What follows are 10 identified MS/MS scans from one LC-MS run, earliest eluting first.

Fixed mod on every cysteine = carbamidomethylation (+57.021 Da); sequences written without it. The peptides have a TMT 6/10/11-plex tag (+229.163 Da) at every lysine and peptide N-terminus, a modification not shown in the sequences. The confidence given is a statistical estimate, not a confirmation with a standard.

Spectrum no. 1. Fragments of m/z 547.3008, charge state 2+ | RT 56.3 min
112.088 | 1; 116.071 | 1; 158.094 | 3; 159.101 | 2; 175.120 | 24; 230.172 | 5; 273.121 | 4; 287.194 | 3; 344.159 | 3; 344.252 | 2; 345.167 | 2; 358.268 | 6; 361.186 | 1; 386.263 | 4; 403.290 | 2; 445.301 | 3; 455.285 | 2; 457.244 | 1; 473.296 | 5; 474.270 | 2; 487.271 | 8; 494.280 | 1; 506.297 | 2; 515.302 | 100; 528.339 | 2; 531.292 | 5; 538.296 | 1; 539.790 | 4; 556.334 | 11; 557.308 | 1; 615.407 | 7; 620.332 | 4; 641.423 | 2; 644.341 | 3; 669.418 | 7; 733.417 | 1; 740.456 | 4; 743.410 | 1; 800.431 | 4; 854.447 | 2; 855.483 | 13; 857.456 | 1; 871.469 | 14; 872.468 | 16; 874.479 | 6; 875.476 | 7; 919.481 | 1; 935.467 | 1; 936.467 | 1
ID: GVSM[Oxidation]IADR (near certain)
Modifications: oxidation on M4
Calculated mass: 1092.5800 Da
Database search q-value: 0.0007
Order not shown by the fragments: A6-D7
Assigned peaks: {"y1+": 175.12, "y3+": 361.19, "y4+": 474.27, "b1+": 287.19, "b2+": 386.26, "b3+": 473.30, "b4+": 620.33, "b5+": 733.42, "b7+": 919.48, "y1-NH3+": 158.09, "y2-NH3+": 273.12, "y3-NH3+": 344.16, "y4-NH3+": 457.24, "y5-CH4SO+": 557.31, "y6-CH4SO+": 644.34, "y7-CH4SO+": 743.41, "b3-H2O+": 455.29, "b4-CH4SO+": 556.33, "b5-CH4SO+": 669.42, "b6-CH4SO+": 740.46, "b7-CH4SO+": 855.48, "a2+": 358.27, "a3+": 445.30, "precursor-CH4SO++": 515.30, "precursor-H2O++": 538.30, "immonium R-NH3": 112.09, "whole tag": 230.17}

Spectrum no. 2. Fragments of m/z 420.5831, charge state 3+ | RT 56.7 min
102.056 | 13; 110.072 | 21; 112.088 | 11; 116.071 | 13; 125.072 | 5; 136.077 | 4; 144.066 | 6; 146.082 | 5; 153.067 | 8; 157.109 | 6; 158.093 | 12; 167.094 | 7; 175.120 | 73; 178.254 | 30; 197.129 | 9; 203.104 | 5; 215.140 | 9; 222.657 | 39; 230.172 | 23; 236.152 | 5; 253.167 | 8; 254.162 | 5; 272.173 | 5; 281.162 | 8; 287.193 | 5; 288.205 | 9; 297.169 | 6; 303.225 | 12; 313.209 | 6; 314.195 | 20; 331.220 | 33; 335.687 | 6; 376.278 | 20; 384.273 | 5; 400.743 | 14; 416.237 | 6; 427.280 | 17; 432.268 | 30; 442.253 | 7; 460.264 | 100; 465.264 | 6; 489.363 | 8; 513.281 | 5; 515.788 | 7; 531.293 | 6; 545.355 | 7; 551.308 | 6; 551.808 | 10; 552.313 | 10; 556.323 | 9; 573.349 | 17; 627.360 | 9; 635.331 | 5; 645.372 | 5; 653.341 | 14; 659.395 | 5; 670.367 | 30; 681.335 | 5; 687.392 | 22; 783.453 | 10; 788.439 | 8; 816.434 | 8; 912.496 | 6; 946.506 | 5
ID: TEINELRR (near certain)
Modifications: only the fixed ones
Calculated mass: 1258.7196 Da
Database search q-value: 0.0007
Order not shown by the fragments: L6-R7
Assigned peaks: {"y1+": 175.12, "y3++": 222.66, "y6++": 400.74, "y7++": 465.26, "b1+": 331.22, "b2+": 460.26, "b3+": 573.35, "b4+": 687.39, "b5+": 816.43, "y1-H2O+": 157.11, "y1-NH3+": 158.09, "y2-H2O+": 313.21, "y2-NH3+": 314.20, "y3-NH3+": 427.28, "y4-NH3+": 556.32, "y5-NH3++": 335.69, "y6-NH3+": 783.45, "b2-H2O+": 442.25, "b4-NH3+": 670.37, "b6-NH3+": 912.50, "a1+": 303.23, "a2+": 432.27, "a3+": 545.36, "a4+": 659.40, "a5+": 788.44, "internal-NELR": 513.28, "immonium E": 102.06, "immonium R-NH3": 112.09, "whole tag": 230.17}

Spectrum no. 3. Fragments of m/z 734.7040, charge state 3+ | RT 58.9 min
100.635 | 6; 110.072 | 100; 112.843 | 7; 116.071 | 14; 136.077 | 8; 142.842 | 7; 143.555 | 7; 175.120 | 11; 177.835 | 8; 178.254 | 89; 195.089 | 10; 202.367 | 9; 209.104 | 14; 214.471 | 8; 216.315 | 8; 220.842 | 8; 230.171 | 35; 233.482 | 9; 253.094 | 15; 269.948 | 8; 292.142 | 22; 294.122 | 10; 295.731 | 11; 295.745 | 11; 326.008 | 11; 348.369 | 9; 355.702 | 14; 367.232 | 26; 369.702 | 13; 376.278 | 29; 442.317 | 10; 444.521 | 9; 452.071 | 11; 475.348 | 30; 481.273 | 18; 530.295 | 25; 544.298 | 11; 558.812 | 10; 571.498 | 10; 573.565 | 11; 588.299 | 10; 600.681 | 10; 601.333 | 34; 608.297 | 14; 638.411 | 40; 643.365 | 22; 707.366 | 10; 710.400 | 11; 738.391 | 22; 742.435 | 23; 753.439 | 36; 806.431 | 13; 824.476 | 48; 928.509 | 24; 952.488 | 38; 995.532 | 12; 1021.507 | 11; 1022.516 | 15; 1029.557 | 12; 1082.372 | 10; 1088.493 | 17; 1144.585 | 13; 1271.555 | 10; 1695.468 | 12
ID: M[Oxidation]GSSVVHDDTPNIQGMIR (very likely)
Modifications: oxidation on M1
Calculated mass: 2201.0772 Da
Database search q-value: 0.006
Order not shown by the fragments: M1-S4, H7-D8, P11-I17
Assigned peaks: {"y1+": 175.12, "y8+": 928.51, "y9+": 1029.56, "y10+": 1144.59, "b4+": 608.30, "b5+": 707.37, "b6+": 806.43, "b4-CH4SO+": 544.30, "b5-CH4SO+": 643.37, "b6-CH4SO+": 742.44, "immonium H": 110.07, "whole tag": 230.17}

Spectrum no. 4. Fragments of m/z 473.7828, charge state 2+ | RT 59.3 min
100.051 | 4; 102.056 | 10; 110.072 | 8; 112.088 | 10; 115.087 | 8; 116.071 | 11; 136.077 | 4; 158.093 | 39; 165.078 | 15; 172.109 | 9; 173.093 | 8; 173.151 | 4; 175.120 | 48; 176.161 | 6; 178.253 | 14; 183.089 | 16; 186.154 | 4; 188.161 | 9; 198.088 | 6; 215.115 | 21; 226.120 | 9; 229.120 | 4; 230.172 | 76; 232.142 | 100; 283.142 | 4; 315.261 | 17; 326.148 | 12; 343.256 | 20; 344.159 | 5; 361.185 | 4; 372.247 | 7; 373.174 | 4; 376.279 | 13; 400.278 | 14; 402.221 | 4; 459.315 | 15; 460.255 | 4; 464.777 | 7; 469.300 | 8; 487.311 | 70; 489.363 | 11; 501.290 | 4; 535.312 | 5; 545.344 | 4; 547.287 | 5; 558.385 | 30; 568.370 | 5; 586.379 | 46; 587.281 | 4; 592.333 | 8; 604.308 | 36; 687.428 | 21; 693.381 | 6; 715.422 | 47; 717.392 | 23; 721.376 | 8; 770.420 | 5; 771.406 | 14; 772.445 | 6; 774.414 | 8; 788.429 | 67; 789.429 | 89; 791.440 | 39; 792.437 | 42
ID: LGSVEGR (near certain)
Modifications: only the fixed ones
Calculated mass: 945.5446 Da
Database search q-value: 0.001
Order not shown by the fragments: none
Assigned peaks: {"y1+": 175.12, "y2+": 232.14, "y3+": 361.19, "y4+": 460.26, "y5+": 547.29, "y6+": 604.31, "b1+": 343.26, "b2+": 400.28, "b3+": 487.31, "b4+": 586.38, "b5+": 715.42, "b6+": 772.45, "y1-NH3+": 158.09, "y2-NH3+": 215.12, "y3-NH3+": 344.16, "y6-NH3+": 587.28, "b3-H2O+": 469.30, "b4-H2O+": 568.37, "a1+": 315.26, "a3+": 459.32, "a4+": 558.39, "a5+": 687.43, "precursor-H2O++": 464.78, "internal-VE": 229.12, "internal-GSVE": 373.17, "immonium E": 102.06, "immonium R-NH3": 112.09, "whole tag": 230.17}

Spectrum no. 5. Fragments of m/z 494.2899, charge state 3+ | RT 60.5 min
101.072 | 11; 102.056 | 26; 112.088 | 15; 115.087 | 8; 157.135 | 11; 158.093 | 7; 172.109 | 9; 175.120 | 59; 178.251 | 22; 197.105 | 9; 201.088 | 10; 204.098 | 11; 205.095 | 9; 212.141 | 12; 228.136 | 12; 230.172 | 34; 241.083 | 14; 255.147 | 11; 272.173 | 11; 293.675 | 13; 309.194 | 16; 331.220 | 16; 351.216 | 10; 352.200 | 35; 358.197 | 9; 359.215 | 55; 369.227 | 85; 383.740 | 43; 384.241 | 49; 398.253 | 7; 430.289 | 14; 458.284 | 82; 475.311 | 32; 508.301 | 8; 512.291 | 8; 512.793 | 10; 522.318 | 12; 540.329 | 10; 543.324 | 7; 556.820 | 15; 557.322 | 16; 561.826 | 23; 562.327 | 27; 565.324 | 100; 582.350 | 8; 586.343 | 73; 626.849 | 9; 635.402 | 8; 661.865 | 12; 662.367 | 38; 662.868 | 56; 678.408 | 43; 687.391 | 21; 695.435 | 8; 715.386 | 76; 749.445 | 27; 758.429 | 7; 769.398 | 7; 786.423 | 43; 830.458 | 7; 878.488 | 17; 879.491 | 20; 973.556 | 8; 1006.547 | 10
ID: EVQEALGRPPR (near certain)
Modifications: only the fixed ones
Calculated mass: 1479.8361 Da
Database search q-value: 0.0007
Order not shown by the fragments: G7-R8
Assigned peaks: {"y1+": 175.12, "y2+": 272.17, "y3+": 369.23, "y5+": 582.35, "y6+": 695.44, "y7++": 383.74, "y9++": 512.29, "y10++": 561.83, "b1+": 359.22, "b2+": 458.28, "b3+": 586.34, "b4+": 715.39, "b5+": 786.42, "b8++": 556.82, "y1-NH3+": 158.09, "y2-NH3+": 255.15, "y3-H2O+": 351.22, "y3-NH3+": 352.20, "y4-NH3+": 508.30, "y5-NH3+": 565.32, "y6-NH3+": 678.41, "y7-NH3+": 749.45, "y8-NH3+": 878.49, "y9-NH3+": 1006.55, "b5-NH3+": 769.40, "a1+": 331.22, "a2+": 430.29, "a4+": 687.39, "a5+": 758.43, "internal-EA": 201.09, "internal-VQ": 228.14, "internal-ALGR": 398.25, "immonium Q": 101.07, "immonium E": 102.06, "immonium R-NH3": 112.09, "whole tag": 230.17, "y9++ M+1": 512.79, "b8++ M+1": 557.32, "y10++ M+1": 562.33}

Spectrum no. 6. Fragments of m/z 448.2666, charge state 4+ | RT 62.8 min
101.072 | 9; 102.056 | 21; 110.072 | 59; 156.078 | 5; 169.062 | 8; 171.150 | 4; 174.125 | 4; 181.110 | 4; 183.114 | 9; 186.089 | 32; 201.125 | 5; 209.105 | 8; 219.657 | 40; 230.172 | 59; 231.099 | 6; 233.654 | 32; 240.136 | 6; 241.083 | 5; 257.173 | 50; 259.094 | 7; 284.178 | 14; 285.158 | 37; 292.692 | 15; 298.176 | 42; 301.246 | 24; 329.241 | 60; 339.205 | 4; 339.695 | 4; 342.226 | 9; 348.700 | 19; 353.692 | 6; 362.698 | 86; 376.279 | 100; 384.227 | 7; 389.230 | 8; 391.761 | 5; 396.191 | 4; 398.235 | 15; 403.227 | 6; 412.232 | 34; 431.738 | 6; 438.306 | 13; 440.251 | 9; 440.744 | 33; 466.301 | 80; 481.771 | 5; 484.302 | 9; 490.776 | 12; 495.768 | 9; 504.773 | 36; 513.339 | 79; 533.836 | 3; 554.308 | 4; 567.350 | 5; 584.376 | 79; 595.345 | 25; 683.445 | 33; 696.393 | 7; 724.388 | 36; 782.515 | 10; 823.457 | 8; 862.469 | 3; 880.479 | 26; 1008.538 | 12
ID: VHEEVGQVVAHK (near certain)
Modifications: only the fixed ones
Calculated mass: 1789.0252 Da
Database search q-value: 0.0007
Order not shown by the fragments: none
Assigned peaks: {"y1+": 376.28, "y2+": 513.34, "y2++": 257.17, "y3+": 584.38, "y3++": 292.69, "y4+": 683.45, "y4++": 342.23, "y5+": 782.52, "y5++": 391.76, "y7++": 484.30, "y8++": 533.84, "b1+": 329.24, "b2+": 466.30, "b2++": 233.65, "b3+": 595.35, "b3++": 298.18, "b4+": 724.39, "b4++": 362.70, "b5+": 823.46, "b5++": 412.23, "b6+": 880.48, "b6++": 440.74, "b7+": 1008.54, "b7++": 504.77, "b8++": 554.31, "y3-NH3++": 284.18, "b4-H2O++": 353.69, "b5-H2O++": 403.23, "b6-H2O+": 862.47, "b6-H2O++": 431.74, "b7-H2O++": 495.77, "a1+": 301.25, "a2+": 438.31, "a3+": 567.35, "a4+": 696.39, "internal-AH-CO": 181.11, "internal-GQ": 186.09, "internal-AH": 209.11, "internal-EE-CO": 231.10, "internal-EE-H2O": 241.08, "internal-EE": 259.09, "internal-VGQ": 285.16, "internal-VGQV": 384.23, "immonium Q": 101.07, "immonium E": 102.06, "immonium H": 110.07, "whole tag": 230.17}

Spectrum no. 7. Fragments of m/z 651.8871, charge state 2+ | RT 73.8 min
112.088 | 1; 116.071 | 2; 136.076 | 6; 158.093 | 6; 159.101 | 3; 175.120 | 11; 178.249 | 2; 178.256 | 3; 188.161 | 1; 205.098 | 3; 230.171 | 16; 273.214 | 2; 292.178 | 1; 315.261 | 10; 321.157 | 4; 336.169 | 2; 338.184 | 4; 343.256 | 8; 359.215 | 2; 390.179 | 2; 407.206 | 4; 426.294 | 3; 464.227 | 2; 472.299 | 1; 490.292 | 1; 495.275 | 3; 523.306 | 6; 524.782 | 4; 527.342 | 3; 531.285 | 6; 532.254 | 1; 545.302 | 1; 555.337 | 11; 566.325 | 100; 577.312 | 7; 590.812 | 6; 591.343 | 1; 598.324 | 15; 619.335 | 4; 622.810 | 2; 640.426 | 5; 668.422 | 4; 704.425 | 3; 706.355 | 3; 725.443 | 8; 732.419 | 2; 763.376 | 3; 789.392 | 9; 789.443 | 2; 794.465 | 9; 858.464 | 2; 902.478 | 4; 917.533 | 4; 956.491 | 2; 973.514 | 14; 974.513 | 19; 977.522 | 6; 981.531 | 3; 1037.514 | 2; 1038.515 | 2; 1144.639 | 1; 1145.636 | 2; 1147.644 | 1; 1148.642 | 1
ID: ELITSGNAIR (very likely)
Modifications: only the fixed ones
Calculated mass: 1301.7506 Da
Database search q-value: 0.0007
Order not shown by the fragments: I3-I9
Assigned peaks: {"y1+": 175.12, "b1+": 359.22, "b2+": 472.30, "y1-NH3+": 158.09, "b4-H2O+": 668.42, "immonium R-NH3": 112.09, "whole tag": 230.17}

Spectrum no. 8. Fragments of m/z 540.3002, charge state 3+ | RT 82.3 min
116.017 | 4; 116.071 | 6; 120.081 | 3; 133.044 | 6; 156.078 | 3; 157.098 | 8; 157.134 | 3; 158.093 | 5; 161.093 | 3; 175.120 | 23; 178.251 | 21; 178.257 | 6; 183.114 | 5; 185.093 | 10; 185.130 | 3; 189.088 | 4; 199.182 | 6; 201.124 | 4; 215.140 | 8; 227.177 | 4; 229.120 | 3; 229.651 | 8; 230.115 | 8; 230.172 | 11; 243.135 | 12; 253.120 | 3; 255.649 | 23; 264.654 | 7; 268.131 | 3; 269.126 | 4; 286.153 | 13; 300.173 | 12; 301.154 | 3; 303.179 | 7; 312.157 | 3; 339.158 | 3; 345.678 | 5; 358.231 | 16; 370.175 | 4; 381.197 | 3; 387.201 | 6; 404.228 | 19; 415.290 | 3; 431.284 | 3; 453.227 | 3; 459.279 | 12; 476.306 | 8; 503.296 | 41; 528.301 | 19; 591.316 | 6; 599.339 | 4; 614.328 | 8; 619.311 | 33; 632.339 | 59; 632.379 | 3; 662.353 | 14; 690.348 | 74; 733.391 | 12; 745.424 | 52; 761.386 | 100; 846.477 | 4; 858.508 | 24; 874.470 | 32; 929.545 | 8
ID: QTCAALLEVTQR (near certain)
Modifications: only the fixed ones
Calculated mass: 1617.8711 Da
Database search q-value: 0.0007
Order not shown by the fragments: none
Assigned peaks: {"y1+": 175.12, "y2+": 303.18, "y3+": 404.23, "y4+": 503.30, "y5+": 632.34, "y6+": 745.42, "y7+": 858.51, "y8+": 929.55, "b1+": 358.23, "b2+": 459.28, "b3+": 619.31, "b4+": 690.35, "b5+": 761.39, "b6+": 874.47, "y1-NH3+": 158.09, "y2-NH3+": 286.15, "y3-NH3+": 387.20, "y5-H2O+": 614.33, "a2+": 431.28, "a3+": 591.32, "a4+": 662.35, "a5+": 733.39, "a6+": 846.48, "internal-AL-CO": 157.13, "internal-VT-H2O": 183.11, "internal-AL": 185.13, "internal-LL-CO": 199.18, "internal-VT": 201.12, "internal-LE-CO": 215.14, "internal-LL": 227.18, "internal-EV": 229.12, "internal-TQ": 230.12, "internal-LE": 243.14, "immonium C(cam)": 133.04, "whole tag": 230.17}

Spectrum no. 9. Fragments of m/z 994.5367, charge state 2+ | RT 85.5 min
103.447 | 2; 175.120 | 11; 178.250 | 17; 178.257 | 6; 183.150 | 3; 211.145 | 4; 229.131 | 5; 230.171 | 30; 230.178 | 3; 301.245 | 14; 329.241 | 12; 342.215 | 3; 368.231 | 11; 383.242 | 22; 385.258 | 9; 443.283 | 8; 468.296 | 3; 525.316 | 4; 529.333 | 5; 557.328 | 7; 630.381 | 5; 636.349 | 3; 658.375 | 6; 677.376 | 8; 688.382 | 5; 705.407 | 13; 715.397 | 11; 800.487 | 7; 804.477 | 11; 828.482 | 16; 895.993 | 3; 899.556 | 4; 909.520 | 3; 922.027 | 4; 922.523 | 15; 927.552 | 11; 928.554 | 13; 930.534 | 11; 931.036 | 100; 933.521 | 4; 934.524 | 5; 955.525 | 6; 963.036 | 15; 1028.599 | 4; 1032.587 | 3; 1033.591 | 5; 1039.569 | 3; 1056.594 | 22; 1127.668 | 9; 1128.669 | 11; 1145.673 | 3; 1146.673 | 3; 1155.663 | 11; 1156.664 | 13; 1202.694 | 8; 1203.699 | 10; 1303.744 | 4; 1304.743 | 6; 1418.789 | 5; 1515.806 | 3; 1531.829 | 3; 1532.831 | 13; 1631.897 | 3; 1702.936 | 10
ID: VNNTGLVEVPM[Oxidation]GM[Oxidation]PLR (near certain)
Modifications: oxidation on M11 and oxidation on M13
Calculated mass: 1987.0434 Da
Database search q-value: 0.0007
Order not shown by the fragments: P10-M13, P14-L15
Assigned peaks: {"y1+": 175.12, "y3+": 385.26, "b1+": 329.24, "b2+": 443.28, "b3+": 557.33, "b4+": 658.38, "b5+": 715.40, "b6+": 828.48, "b7+": 927.55, "b8+": 1056.59, "b9+": 1155.66, "y3-NH3+": 368.23, "y4-CH4SO+": 468.30, "y5-CH4SO+": 525.32, "b8-NH3+": 1039.57, "a1+": 301.25, "a3+": 529.33, "a4+": 630.38, "a6+": 800.49, "a7+": 899.56, "a8+": 1028.60, "a9+": 1127.67, "whole tag": 230.17, "a9+ M+1": 1128.67, "b9+ M+1": 1156.66}

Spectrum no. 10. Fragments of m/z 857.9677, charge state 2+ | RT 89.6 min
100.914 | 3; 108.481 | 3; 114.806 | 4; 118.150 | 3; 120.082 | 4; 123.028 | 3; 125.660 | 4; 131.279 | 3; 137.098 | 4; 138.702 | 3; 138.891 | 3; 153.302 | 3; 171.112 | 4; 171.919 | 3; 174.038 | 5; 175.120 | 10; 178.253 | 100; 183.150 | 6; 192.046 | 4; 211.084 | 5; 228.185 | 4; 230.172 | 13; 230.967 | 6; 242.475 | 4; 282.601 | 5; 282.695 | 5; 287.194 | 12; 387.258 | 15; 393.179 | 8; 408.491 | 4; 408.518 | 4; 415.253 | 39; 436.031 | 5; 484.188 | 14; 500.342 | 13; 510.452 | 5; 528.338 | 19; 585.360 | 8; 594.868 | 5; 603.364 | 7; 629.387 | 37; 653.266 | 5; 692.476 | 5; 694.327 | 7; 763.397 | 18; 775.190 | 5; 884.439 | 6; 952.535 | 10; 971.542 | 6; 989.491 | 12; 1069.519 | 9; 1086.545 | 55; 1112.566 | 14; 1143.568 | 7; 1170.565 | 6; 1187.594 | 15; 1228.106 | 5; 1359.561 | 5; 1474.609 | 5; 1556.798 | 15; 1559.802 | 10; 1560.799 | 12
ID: GQITPPECPLFAR (near certain)
Modifications: only the fixed ones
Calculated mass: 1713.9075 Da
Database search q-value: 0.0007
Order not shown by the fragments: P6-E7, P9-A12
Assigned peaks: {"y1+": 175.12, "y5+": 603.36, "y6+": 763.40, "y8+": 989.49, "y9+": 1086.55, "y10+": 1187.59, "b1+": 287.19, "b2+": 415.25, "b3+": 528.34, "b4+": 629.39, "b7+": 952.54, "b8+": 1112.57, "y9-NH3+": 1069.52, "y10-NH3+": 1170.57, "a2+": 387.26, "a3+": 500.34, "internal-PPEC": 484.19, "internal-PPECPL": 694.33, "immonium F": 120.08, "whole tag": 230.17}

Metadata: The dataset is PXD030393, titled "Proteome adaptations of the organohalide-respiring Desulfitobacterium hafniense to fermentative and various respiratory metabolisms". Taxon: Desulfitobacterium hafniense DCB-2. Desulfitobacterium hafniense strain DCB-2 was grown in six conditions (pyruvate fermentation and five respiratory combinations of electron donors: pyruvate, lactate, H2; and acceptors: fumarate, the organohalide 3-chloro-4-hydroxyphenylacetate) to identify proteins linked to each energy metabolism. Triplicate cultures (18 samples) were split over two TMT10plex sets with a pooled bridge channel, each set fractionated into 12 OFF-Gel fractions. Sample details: strain: DCB-2; material: cells; extract: OFF-Gel peptide fraction; fraction: 08. The digestion used trypsin. The fragmentation method was HCD, and the measurements were made on Orbitrap Fusion Lumos.